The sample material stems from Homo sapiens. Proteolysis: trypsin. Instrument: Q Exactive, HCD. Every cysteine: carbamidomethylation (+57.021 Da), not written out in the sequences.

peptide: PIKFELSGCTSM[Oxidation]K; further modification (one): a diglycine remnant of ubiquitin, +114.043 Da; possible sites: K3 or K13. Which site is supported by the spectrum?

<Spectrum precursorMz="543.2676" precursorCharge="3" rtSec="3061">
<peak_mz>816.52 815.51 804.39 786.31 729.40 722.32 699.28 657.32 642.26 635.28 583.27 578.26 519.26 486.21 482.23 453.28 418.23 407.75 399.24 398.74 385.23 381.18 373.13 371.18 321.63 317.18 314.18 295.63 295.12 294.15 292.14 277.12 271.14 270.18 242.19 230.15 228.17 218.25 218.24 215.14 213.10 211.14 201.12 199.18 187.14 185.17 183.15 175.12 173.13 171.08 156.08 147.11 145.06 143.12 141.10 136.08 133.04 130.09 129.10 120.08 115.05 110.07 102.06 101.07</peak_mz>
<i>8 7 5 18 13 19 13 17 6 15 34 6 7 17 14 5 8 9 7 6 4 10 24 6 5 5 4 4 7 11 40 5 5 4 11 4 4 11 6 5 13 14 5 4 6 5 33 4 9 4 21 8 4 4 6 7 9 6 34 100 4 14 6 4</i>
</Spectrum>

Site = K3; peptide = PIK[GG]FELSGCTSM[Oxidation]K. Modification at K3 explains y4 at 482.23, y6 at 699.28 and y7 at 786.31; modification at K13 does not.

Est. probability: 99%
Fragment ions: 120.08 Imm-F, 129.10 y1-H2O, 183.15 a2, 722.32 y7-CH4SO, 786.31 y7, 635.28 y6-CH4SO, 211.14 b2, 482.23 y4, 699.28 y6, 729.40 b5, 294.15 y2, 381.18 y3, 133.04 Imm-C(cam), 147.11 y1, 418.23 y4-CH4SO, 519.26 int(K[GG]FE), 102.06 Imm-E, 642.26 y5, 130.09 y1-NH3, 578.26 y5-CH4SO, 453.28 b3, 317.18 y3-CH4SO, 321.63 y5^2+, 230.15 y2-CH4SO